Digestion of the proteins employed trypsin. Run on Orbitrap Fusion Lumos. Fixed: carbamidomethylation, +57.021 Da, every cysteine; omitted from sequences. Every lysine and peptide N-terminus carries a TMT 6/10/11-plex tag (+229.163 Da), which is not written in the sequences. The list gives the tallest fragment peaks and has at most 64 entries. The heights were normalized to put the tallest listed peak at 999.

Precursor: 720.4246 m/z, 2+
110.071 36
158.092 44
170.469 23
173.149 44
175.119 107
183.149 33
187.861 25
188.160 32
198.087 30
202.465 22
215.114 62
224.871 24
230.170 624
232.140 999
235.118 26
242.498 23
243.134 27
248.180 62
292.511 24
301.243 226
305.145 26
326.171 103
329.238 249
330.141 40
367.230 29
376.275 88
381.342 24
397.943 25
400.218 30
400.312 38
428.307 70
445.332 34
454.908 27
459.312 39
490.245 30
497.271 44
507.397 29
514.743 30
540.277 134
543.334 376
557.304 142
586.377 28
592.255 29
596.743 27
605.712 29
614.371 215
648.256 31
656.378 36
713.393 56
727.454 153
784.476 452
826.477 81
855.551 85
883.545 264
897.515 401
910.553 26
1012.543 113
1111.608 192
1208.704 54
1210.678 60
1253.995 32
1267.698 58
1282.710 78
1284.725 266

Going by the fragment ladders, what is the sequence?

The precursor is at m/z 720.4246, its charge is 2+, and its neutral mass is 1438.835 Da.

We read the y series from the C-terminus, starting from water plus a proton (19.018):
y1 175.119: +156.101 = R
y2 232.140: +57.021 = G
y? 557.304: +325.164 = a gap that this step does not resolve
y? 656.378: +99.074 = V
y? 713.393: +57.015 = G
y? 826.477: +113.084 = L/I
y? 897.515: +71.038 = A
y? 1012.543: +115.028 = D
y? 1111.608: +99.065 = V
Remaining mass between the last y ion and MH+: 328.23 = V with the terminal +229.16

b series, reading in from the N-terminus, initial value a proton (1.007):
b1 329.238: +328.231 = V with the terminal +229.16
b2 428.307: +99.069 = V
b3 543.334: +115.027 = D
b4 614.371: +71.037 = A
b5 727.454: +113.083 = L/I
b6 784.476: +57.022 = G
b7 883.545: +99.069 = V
b? 1208.704: +325.159 = a gap that this step does not resolve
MH+ less water exceeds the last b ion by 213.13, corresponding to a gap consistent with G + R, or N + V

So far the sequence reads VVDALGV(325.159 Da)GR, with masses in place of the unread parts. L = Leu or Ile.

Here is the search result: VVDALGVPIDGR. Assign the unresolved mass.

325.159: PID, 325.164 by calculation
Its calculated mass is 1438.835 Da, and the precursor gives 1438.835.

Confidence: very strong
Peak assignments:
mz,ion
158.092,y1-NH3
175.119,y1
215.114,y2-NH3
230.170,whole tag
232.140,y2
301.243,a1
326.171,int(PID)
329.238,b1
330.141,y3-NH3
400.312,a2
428.307,b2
540.277,y5-NH3
543.334,b3
557.304,y5
586.377,a4
614.371,b4
656.378,y6
713.393,y7
727.454,b5
784.476,b6
826.477,y8
855.551,a7
883.545,b7
897.515,y9
1012.543,y10
1111.608,y11
1208.704,b10